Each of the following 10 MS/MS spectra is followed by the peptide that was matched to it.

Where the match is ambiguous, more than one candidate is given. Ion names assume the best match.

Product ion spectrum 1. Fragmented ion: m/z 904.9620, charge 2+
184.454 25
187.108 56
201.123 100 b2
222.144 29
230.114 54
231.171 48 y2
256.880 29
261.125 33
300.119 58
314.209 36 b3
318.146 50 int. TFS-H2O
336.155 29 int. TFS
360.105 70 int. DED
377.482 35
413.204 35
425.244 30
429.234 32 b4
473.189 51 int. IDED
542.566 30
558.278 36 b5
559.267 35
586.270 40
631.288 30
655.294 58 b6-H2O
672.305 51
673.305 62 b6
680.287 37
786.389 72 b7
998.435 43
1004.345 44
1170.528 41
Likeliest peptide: SLIDEDLLDTQTFSVL - high
Share of listed intensity explained: 47%; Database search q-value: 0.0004

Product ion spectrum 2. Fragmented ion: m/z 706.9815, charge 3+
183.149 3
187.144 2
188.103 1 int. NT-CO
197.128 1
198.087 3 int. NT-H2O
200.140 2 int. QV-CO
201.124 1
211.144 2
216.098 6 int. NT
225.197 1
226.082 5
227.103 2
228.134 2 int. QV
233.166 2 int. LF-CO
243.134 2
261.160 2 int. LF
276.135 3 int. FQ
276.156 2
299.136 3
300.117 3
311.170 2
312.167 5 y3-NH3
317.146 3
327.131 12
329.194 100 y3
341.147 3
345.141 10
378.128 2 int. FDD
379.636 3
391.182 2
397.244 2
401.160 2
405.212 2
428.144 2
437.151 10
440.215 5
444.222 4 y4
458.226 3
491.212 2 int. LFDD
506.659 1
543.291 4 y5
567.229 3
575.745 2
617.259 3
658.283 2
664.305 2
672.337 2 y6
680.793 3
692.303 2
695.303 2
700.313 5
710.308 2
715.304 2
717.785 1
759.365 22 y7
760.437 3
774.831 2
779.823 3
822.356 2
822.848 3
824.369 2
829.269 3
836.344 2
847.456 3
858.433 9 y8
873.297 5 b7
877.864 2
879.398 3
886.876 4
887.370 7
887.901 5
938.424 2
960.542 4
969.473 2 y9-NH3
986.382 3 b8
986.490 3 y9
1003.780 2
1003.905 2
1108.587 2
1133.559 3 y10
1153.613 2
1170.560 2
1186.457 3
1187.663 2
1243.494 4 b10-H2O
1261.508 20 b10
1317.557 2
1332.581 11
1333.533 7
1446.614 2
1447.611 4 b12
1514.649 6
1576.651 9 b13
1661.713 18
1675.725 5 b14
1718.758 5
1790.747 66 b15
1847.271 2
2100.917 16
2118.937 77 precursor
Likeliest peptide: S[Phospho]NTLFDDIFQVSEVDPGR - high or SNT[Phospho]LFDDIFQVSEVDPGR - very low
Share of listed intensity explained: 60%; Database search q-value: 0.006

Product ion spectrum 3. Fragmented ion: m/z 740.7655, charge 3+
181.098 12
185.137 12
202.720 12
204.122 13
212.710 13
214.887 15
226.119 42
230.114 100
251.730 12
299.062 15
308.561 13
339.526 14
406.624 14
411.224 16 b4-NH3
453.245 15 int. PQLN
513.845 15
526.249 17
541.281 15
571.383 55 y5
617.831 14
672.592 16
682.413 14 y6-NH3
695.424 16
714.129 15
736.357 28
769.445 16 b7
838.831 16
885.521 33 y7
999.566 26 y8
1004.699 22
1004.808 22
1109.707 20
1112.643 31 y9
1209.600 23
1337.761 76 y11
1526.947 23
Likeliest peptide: LSLNEVLLPQLNWQPTLLK with an M+1 precursor - high
Share of listed intensity explained: 34%; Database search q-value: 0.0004

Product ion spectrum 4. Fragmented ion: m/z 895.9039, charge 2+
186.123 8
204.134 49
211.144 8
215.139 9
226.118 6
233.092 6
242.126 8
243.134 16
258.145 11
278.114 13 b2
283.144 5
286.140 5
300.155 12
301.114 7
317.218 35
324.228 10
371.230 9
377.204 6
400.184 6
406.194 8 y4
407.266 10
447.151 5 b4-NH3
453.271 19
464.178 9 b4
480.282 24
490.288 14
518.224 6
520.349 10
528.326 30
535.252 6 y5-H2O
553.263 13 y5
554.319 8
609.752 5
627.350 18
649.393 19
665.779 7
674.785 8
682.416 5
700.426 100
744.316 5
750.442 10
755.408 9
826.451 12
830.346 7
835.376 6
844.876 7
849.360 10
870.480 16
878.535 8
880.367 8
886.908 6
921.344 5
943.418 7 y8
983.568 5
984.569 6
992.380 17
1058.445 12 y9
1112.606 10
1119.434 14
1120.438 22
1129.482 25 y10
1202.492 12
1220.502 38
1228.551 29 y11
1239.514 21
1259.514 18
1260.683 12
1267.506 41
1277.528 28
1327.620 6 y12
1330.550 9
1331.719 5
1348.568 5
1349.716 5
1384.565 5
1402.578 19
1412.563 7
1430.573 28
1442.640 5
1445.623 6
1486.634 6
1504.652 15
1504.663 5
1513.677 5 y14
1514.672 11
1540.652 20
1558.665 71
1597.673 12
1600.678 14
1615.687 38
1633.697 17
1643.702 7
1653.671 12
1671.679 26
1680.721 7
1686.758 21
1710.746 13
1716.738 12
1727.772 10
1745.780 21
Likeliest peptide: YNADVVADNFEFGSDK - high
Share of listed intensity explained: 10%; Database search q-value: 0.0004

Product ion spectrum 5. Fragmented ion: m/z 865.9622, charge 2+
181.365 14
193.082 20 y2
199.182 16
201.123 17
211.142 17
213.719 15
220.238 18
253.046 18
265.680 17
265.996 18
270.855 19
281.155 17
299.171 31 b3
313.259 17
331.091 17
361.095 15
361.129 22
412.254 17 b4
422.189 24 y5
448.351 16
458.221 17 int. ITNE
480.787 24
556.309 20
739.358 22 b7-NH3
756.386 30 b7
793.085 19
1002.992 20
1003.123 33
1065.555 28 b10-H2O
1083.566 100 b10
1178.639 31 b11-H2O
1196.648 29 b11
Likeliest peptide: QAVITNELVDIITGASS - high
Share of listed intensity explained: 47%; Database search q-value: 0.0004

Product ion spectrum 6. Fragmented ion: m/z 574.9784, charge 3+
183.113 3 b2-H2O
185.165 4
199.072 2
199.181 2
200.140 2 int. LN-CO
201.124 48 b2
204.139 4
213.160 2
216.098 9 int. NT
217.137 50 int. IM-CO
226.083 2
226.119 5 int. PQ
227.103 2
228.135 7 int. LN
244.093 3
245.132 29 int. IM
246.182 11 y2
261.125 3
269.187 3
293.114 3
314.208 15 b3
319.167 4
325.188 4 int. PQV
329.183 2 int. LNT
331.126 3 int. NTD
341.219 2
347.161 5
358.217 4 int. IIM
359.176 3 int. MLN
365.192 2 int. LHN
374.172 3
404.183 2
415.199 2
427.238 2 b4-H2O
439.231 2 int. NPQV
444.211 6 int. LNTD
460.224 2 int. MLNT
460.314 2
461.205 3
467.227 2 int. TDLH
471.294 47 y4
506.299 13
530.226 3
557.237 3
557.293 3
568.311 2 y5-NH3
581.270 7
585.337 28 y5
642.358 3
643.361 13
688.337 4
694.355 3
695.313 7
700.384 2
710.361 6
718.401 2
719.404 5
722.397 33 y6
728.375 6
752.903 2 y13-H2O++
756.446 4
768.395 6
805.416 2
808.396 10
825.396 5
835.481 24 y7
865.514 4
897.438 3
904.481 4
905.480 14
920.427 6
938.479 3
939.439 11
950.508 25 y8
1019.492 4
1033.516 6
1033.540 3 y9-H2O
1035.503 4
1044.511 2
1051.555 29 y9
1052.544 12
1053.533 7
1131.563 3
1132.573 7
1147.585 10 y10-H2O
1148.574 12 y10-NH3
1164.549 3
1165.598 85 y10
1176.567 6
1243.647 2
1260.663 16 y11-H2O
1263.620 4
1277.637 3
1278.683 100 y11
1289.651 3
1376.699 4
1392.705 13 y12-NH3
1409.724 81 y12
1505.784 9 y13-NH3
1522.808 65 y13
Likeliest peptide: SIIMLNTDLHNPQVK - very high
Share of listed intensity explained: 74%; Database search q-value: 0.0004

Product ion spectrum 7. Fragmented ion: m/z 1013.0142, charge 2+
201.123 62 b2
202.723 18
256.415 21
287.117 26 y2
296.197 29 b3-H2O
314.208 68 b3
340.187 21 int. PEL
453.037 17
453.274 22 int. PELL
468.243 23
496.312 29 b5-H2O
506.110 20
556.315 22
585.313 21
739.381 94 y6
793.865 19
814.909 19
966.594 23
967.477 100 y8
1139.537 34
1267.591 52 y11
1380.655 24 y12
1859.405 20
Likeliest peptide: SILVTMLEGNPMPELLMH - high
Share of listed intensity explained: 67%; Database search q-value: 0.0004

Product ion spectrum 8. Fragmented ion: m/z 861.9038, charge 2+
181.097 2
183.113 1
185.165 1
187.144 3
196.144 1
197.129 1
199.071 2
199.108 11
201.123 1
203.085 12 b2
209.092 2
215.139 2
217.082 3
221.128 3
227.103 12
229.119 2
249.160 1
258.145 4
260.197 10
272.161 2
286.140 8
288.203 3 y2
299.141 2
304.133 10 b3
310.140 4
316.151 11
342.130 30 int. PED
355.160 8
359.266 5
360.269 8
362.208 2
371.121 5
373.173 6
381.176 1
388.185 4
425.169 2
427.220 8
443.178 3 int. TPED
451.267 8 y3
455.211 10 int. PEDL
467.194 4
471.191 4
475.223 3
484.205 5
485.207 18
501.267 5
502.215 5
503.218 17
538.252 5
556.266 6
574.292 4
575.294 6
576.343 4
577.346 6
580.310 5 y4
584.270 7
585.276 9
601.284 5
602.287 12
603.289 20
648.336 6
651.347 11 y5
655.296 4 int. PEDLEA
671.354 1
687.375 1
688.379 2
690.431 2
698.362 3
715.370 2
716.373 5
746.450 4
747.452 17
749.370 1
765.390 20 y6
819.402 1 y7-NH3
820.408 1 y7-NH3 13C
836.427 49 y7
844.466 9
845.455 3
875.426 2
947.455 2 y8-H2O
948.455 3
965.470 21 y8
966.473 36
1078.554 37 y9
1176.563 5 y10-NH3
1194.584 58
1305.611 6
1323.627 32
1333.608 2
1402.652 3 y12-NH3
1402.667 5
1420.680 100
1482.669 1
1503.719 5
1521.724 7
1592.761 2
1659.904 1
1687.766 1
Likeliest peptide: MATPEDLEANAEYIR - very high
Share of listed intensity explained: 28%; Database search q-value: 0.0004

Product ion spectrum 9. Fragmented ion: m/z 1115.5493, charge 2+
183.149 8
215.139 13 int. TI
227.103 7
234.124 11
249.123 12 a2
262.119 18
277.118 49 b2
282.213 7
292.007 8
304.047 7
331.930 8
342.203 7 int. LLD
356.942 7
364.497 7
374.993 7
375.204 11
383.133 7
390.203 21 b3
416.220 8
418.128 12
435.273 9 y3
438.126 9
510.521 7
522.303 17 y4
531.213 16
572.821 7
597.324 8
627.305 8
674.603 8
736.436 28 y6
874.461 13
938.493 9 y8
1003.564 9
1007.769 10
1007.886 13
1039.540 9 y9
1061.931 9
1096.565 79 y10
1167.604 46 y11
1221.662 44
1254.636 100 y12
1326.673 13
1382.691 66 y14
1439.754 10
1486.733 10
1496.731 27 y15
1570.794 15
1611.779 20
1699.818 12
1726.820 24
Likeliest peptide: FELLDNNGASAGTSDTISFLR with an M+2 precursor - very high
Share of listed intensity explained: 55%; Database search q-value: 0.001

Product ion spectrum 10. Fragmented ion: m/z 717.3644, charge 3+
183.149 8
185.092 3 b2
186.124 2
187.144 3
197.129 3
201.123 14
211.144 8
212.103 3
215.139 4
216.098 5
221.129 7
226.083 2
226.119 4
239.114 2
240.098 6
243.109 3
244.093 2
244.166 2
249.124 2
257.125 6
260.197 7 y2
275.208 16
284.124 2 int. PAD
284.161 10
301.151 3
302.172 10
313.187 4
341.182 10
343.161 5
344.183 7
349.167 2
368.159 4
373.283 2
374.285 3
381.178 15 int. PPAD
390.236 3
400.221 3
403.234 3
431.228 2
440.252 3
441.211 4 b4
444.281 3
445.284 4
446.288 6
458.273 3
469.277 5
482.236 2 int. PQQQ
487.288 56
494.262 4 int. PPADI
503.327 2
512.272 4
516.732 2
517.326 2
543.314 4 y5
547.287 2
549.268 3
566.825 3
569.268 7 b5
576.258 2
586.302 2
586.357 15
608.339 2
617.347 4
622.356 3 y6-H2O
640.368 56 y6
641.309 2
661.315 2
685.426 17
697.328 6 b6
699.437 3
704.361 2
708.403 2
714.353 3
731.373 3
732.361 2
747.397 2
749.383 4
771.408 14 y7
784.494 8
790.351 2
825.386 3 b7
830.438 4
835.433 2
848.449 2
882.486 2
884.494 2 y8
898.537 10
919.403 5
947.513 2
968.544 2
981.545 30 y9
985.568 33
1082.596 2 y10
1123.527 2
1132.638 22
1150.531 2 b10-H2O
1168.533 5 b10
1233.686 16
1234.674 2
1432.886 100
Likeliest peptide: SPQQQQQQNTPLMPPADIK with an M+1 precursor - very high
Share of listed intensity explained: 23%; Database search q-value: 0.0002

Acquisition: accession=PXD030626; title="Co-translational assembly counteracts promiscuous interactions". The material is from Saccharomyces cerevisiae. Digestion of the proteins employed trypsin. Mass spectrometer used: Orbitrap Fusion Lumos. Note that fragments of known charge are reported as if singly charged.